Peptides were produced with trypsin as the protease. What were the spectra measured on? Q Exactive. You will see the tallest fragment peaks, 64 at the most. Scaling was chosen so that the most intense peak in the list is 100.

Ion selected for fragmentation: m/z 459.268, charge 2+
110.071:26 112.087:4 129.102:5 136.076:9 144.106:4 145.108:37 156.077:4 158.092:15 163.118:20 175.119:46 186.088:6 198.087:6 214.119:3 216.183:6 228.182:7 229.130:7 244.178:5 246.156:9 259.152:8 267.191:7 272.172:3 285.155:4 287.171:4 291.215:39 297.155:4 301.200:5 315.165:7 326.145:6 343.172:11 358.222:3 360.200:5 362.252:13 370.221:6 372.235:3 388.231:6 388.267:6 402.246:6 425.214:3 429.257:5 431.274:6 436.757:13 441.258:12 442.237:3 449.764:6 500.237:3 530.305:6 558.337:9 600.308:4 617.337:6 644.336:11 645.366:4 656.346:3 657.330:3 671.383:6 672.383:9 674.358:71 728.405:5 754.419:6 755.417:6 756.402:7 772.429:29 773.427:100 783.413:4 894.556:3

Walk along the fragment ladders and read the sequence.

Precursor m/z 459.268 at 2+ works out to 916.521 Da neutral mass.

From the C-terminus, the y series, with water plus one proton (19.018) as its origin:
y1 175.119: +156.101 = R
y2 246.156: +71.037 = A
y3 360.200: +114.044 = N
y5 530.305: +170.105 = maybe A + V, or G + L/I; order not shown
y6 617.337: +87.032 = S
y7 674.358: +57.021 = G
Step from the final y ion to the whole peptide (MH+): 243.17 = V with the terminal +144.10

b ladder, starting at 1.007 for a proton, read from the N-terminus:
b1 244.178: +243.171 = V with the terminal +144.10
b2 301.200: +57.022 = G
b3 388.231: +87.031 = S
b5 558.337: +170.106 = maybe A + V, or G + L/I; order not shown
b6 672.383: +114.046 = N
From the final b ion to the whole peptide (MH+ minus water): 227.14 = maybe A + R, or L/I + N, or Q + V; order not shown

Combined: [iTRAQ4plex]-VGS[gap 170.106]NAR. These steps give only the mass of each gap.

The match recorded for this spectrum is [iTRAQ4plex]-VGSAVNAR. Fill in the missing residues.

Gap 170.106 -> AV (170.106)
The whole peptide comes to 916.521 Da, against 916.521 measured.

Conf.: confident, 99%
Fragment assignments:
- y7, 674.358
- y1, 175.119
- whole tag, 145.108
- y1-NH3, 158.092
- b4-H2O, 441.258
- y3-NH3, 343.172
- y2, 246.156
- b6, 672.383
- b5, 558.337
- y2-NH3, 229.130
- int GSAV, 315.165
- b3, 388.231
- y5, 530.305
- a1, 216.183
- y6, 617.337
- b3-H2O, 370.221
- y3, 360.200
- b1, 244.178
- b2, 301.200
- imm(R-NH3), 112.087
- int AVN, 285.155
- y6-NH3, 600.308
- y4-NH3, 442.237
- y7-NH3, 657.330
- y7-H2O, 656.346